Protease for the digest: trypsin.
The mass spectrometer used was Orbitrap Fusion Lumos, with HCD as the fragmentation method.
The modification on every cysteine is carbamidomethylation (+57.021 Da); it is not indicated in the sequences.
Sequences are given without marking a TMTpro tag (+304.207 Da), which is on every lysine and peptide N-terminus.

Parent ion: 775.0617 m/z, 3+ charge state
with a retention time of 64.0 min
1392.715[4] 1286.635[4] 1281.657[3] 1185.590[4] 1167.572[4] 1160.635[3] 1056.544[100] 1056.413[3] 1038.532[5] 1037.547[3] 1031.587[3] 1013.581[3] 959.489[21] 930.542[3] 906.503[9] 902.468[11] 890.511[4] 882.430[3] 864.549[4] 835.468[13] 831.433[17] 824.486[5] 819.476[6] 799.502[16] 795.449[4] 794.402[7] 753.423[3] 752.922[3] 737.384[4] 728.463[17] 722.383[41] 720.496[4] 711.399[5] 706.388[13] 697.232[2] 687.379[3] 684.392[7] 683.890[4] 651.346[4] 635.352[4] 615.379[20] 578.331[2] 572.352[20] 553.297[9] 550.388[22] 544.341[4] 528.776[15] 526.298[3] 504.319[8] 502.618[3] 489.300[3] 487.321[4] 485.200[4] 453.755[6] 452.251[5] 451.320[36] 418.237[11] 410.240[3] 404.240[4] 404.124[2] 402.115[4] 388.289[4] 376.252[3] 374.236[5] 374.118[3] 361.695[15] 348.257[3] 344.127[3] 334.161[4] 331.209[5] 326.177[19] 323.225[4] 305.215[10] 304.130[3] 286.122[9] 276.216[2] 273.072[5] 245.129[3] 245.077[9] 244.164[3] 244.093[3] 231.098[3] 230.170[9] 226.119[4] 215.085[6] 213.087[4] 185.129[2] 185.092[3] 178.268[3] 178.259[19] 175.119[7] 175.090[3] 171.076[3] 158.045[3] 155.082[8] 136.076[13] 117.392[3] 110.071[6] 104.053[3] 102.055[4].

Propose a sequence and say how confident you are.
{"CIGAIAM[+15.9949]TEPGAGSDLQGVR": "high, 99%"}

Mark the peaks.
y1 +R at 175.119 | y3 +GV at 331.209 | y5 +LQ at 572.352 | y6 +D at 687.379 | y8 +GS at 831.433 | y9 +A at 902.468 | y10 +G at 959.489 | y11 +P at 1056.544 | y11^2 at 528.776 | y12 +E at 1185.590 | y13 +T at 1286.635 | b2 +CI at 578.331 | b3 +G at 635.352 | b4 +A at 706.388 | b5 +I at 819.476 | b6 +A at 890.511 | b7 +M[+15.9949] at 1037.547 | y11-H2O at 1038.532 | y12-H2O at 1167.572 | int PGA at 226.119 | int PGAGSD at 485.200 | E immonium at 102.055 | M immonium at 104.053 | cleaved tag at 305.215

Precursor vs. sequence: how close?
The calculated value is m/z 775.0617, and the resulting error is 0.0 ppm.